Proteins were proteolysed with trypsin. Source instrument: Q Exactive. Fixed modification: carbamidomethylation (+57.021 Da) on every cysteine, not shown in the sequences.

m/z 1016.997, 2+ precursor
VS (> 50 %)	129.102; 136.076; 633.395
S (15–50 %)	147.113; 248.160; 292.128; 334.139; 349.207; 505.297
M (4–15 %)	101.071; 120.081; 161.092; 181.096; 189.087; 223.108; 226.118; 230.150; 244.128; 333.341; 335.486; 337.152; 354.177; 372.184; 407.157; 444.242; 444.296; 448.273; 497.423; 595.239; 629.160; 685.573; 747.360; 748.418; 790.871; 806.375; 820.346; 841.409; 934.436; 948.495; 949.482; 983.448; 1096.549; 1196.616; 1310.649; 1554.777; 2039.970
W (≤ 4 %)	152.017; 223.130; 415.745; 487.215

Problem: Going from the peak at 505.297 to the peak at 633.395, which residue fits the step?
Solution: Difference 128.098, in line with lysine (K) (residue mass 128.095).

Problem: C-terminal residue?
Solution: K, lysine.

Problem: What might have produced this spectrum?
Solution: TSYQDKNTFAEDKGVTTK, 99%

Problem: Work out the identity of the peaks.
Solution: 136.076 Imm-Y | 129.102 y1-H2O | 633.395 y6 | 349.207 y3 | 292.128 internal-YQ | 505.297 y5 | 334.139 b3-H2O | 147.113 y1 | 248.160 y2 | 1310.649 y12 | 407.157 internal-YQD | 748.418 y7 | 948.495 y9 | 244.128 internal-DK | 101.071 Imm-Q | 595.239 b5 | 820.346 b7-NH3 | 841.409 y15^2 | 189.087 b2 | 1196.616 y11 | 161.092 a2 | 230.150 y2-H2O | 120.081 Imm-F | 448.273 y4 | 372.184 internal-QDK

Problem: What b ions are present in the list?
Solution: b2 and b5.

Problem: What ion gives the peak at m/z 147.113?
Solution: The ion at m/z 147.113 is y1, corresponding to the last residue (K), charge 1+.